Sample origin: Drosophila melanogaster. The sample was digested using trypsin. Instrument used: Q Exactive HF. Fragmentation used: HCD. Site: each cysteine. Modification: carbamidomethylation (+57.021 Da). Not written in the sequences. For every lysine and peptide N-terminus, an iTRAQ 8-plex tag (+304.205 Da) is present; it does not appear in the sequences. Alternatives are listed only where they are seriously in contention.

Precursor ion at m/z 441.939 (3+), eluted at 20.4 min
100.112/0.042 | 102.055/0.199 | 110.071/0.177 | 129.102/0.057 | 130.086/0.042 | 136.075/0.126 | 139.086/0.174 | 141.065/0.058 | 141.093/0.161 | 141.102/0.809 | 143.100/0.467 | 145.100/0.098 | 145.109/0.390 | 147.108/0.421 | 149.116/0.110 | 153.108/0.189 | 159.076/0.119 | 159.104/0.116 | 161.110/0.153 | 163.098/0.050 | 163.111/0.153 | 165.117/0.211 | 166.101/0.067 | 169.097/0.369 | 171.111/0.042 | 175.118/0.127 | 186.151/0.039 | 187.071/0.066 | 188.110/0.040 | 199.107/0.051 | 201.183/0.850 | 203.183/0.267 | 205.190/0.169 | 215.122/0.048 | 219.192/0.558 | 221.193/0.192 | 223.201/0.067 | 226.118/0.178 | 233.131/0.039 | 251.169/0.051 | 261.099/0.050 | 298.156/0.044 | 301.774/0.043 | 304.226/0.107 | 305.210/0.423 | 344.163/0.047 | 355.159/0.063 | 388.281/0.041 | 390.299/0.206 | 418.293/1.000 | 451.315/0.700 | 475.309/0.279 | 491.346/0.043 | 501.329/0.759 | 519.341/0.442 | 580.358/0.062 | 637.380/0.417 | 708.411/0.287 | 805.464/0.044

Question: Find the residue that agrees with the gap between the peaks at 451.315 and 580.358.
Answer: Observed difference: 129.043. Matching residue: glutamate (E). Residue mass: 129.043.

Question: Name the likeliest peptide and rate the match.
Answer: LTPAGEK (confidence 0.99)

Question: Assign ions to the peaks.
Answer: 102.055 = Imm-E | 226.118 = int. PAG | 305.210 = whole tag | 355.159 = int. PAGE | 390.299 = a1 | 418.293 = b1 | 451.315 = y1 | 491.346 = a2 | 501.329 = b2-H2O | 519.341 = b2 | 580.358 = y2 | 637.380 = y3 | 708.411 = y4 | 805.464 = y5

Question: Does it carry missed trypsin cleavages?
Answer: No, none.